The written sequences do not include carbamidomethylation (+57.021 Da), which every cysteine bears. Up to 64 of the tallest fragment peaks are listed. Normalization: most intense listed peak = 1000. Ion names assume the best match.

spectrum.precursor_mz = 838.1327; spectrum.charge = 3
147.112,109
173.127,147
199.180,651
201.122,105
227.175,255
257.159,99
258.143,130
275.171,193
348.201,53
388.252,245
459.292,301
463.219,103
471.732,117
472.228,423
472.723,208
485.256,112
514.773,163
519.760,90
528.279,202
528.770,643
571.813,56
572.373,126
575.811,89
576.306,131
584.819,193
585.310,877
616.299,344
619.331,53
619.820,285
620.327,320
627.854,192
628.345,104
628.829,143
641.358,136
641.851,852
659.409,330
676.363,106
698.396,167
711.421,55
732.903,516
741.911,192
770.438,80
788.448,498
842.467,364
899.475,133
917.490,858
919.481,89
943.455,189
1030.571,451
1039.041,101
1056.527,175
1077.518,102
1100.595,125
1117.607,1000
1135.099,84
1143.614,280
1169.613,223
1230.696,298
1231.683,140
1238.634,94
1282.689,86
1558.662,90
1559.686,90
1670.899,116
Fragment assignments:
y1 147.112
y2 275.171
y3 388.252
y4 459.292
y5 572.373
y6 659.409
y7 788.448
y8 917.490
y9 1030.571
y10 1117.607
y11 1230.696
y15 1670.899
y20 2+ 1143.614
b2 227.175
b6 711.421
b7 842.467
b10 1169.613
b10 2+ 585.310
b11 1282.689
b11 2+ 641.851
b12 2+ 698.396
b13 2+ 741.911
y2-H2O 257.159
y2-NH3 258.143
y7-H2O 770.438
y8-H2O 899.475
y10-NH3 1100.595
y20-NH3 2+ 1135.099
b10-H2O 2+ 576.306
b13-H2O 2+ 732.903
a2 199.180
int(LS-CO) 173.127
int(LS) 201.122
int(PLH) 348.201
int(PLHHM) 616.299
Proposed sequence: LLPLHHMPTQ[+0.9840]LLSIEESLALQK (near certain)
PTMs: deamidation on Q10 | Calculated monoisotopic mass: 2511.3771 Da | Intensity explained: 69% | Protein: DNA-directed RNA polymerase II subunit GRINL1A (POLR2M, P0CAP2) | Protein's organism: Homo sapiens | Precursor neutral mass: 2511.376 Da | Order not fixed by the main ion series: P3-H6, P8-Q10

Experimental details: Taxon: Homo sapiens. Protein cleavage by trypsin. Precursor fragmentation: HCD.